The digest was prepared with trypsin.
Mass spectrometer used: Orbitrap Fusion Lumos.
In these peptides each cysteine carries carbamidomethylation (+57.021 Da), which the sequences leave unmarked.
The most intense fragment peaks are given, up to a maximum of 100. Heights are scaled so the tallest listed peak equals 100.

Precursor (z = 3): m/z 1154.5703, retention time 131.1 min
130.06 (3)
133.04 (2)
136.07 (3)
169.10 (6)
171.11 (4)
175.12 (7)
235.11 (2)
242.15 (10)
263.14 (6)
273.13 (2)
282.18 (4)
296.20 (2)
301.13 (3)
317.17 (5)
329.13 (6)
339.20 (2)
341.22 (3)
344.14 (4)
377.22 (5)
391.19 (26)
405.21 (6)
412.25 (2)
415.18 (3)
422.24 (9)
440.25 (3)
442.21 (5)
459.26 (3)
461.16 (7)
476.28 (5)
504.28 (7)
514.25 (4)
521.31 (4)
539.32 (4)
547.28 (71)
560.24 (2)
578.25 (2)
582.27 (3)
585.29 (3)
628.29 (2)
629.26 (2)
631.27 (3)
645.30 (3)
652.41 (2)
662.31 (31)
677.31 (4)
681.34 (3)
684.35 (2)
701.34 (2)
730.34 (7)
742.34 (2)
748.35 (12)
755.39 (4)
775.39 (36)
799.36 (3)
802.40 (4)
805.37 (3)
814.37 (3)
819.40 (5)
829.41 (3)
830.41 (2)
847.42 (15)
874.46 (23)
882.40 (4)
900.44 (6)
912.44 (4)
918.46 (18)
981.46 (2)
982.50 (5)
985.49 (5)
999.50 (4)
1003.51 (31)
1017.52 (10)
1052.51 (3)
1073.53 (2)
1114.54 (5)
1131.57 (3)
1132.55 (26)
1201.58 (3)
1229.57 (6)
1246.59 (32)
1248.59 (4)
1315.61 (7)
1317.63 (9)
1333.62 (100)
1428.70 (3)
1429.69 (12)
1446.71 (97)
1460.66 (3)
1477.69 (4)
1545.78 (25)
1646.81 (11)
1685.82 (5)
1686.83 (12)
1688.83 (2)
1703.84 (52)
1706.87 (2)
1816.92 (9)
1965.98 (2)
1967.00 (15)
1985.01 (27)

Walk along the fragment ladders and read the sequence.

Taking the precursor at m/z 1154.5703 with its charge of 3+, we get a neutral mass of 3460.689 Da.

y fragments, read from the C-terminus, starting with one water and one proton (19.018):
y1 175.12: +156.10 = R
y3 391.19: +216.07 = a gap that fits D + T, or E + S (order open)
y(n) 547.28: +156.09 = a gap that fits R, or G + V (order open)
y(n) 662.31: +115.03 = D
y(n) 775.39: +113.08 = L/I
y(n) 874.46: +99.07 = V
y(n) 1003.51: +129.05 = E
y(n) 1132.55: +129.04 = E
y(n) 1246.59: +114.04 = N
y(n) 1333.62: +87.03 = S
y(n) 1446.71: +113.09 = L/I
y(n) 1545.78: +99.07 = V
y(n) 1646.81: +101.03 = T
y(n) 1703.84: +57.03 = G
y(n) 1816.92: +113.08 = L/I
y(n) 1985.01: +168.09 = a gap that fits A + P (order open)
MH+ minus the last y ion: 1476.69 = unidentified residues

b ladder, starting at 1.007 for a proton, read from the N-terminus:
b2 171.11: +170.10 = a gap that fits A + V, or G + L/I (order open)
b3 242.15: +71.04 = A
b4 405.21: +163.06 = Y
b5 504.28: +99.07 = V
b7 748.35: +244.07 = a gap that fits D + E, or M(+15.99) + P (order open)
b8 847.42: +99.07 = V
b9 918.46: +71.04 = A
b10 1017.52: +99.06 = V
b11 1131.57: +114.05 = N

Given the precursor mass, the b ion at 1131.57 and the y ion at 1985.01 break bonds that are 346.12 apart: a gap that fits C(+57.02) + W (order open)

Together the steps give <gap 170.10>AYV<gap 244.07>VAVN<gap 346.12><gap 168.09>LGTVLSNEEVLD<gap 156.09><gap 216.07>R, with each open stretch written as its mass. L is written for L/I.

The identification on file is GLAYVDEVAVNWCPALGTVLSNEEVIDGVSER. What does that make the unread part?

170.10: GL, 170.106 by calculation
244.07: DE, 244.070 by calculation
346.12: WC(+57.02), 346.110 by calculation
168.09: PA, 168.090 by calculation
156.09: GV, 156.090 by calculation
216.07: SE, 216.075 by calculation
The whole peptide comes to 3460.682 Da, against 3460.689 measured.

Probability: 99%
Ion assignments:
133.04	immonium C(cam)
136.07	immonium Y
169.10	int. PA
171.11	b2
175.12	y1
235.11	int. AY
242.15	b3
263.14	int. YV
273.13	int. NW-CO
282.18	int. PAL
301.13	int. NW
329.13	int. CPA
339.20	int. PALG
344.14	int. VDE
377.22	a4
391.19	y3
405.21	b4
415.18	int. DEVA
440.25	int. PALGT
442.21	int. CPAL
461.16	int. NWC
476.28	a5
504.28	b5
539.32	int. PALGTV
547.28	y5
662.31	y6
730.34	b7-H2O
748.35	b7
775.39	y7
829.41	b8-H2O
847.42	b8
874.46	y8
900.44	b9-H2O
918.46	b9
985.49	y9-H2O
1003.51	y9
1017.52	b10
1114.54	b11-NH3
1131.57	b11
1132.55	y10
1229.57	y11-NH3
1246.59	y11
1315.61	y12-H2O
1333.62	y12
1428.70	y13-H2O
1429.69	y13-NH3
1446.71	y13
1460.66	b13-NH3
1545.78	y14
1646.81	y15
1685.82	y16-H2O
1686.83	y16-NH3
1703.84	y16
1816.92	y17
1967.00	y19-H2O
1985.01	y19